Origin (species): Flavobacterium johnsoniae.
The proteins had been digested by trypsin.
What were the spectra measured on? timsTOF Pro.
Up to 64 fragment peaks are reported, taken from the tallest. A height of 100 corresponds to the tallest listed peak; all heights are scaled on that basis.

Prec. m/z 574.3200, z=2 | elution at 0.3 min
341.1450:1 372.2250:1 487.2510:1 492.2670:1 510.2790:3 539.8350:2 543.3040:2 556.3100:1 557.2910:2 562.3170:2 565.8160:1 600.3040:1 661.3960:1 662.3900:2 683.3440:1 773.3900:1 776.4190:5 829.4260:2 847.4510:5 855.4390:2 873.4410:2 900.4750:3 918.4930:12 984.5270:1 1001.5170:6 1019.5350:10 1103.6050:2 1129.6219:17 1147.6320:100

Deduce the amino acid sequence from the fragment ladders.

At charge 2+, a precursor m/z of 574.3200 gives a neutral mass of 1146.625 Da.

Reading the y ions from the C-terminus, with water plus a proton (19.018) as the start:
y(n) 562.3170: +543.2992 = a gap of unknown composition
y(n) 661.3960: +99.0790 = V
y(n) 776.4190: +115.0230 = D
y(n) 847.4510: +71.0320 = A
y(n) 918.4930: +71.0420 = A
y(n) 1019.5350: +101.0420 = T
MH+ exceeds the last y ion by 128.10, corresponding to K

b series, read from the N-terminus, starting from a proton (1.007):
b(n) 372.2250: +371.2177 = a gap of unknown composition
b(n) 487.2510: +115.0260 = D
b(n) 829.4260: +342.1750 = a gap that could be R + W
b(n) 900.4750: +71.0490 = A
b(n) 1001.5170: +101.0420 = T
Delta (MH+ - H2O - last b): 128.11 = K

b 829.4260 plus y 562.3170 differs from the neutral mass plus two protons by 243.10 = a gap that could be D + K, or D + Q, or E + N, or G + W

That gives KTAADV[243.10]ATK; these steps do not settle the rest.

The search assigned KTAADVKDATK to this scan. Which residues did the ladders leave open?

KD accounts for the 243.10 gap (calc. 243.122).
Its calculated mass is 1146.624 Da, and the precursor gives 1146.625.

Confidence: 99%
Fragment annotation: 372.2250 (b(4)+), 487.2510 (b(5)+), 492.2670 (b(10)-H2O++), 510.2790 (y(10)++), 562.3170 (y(5)+), 565.8160 (precursor-NH3++), 661.3960 (y(6)+), 776.4190 (y(7)+), 829.4260 (b(8)+), 847.4510 (y(8)+), 900.4750 (b(9)+), 918.4930 (y(9)+), 1001.5170 (b(10)+), 1019.5350 (y(10)+), 1147.6320 (precursor+)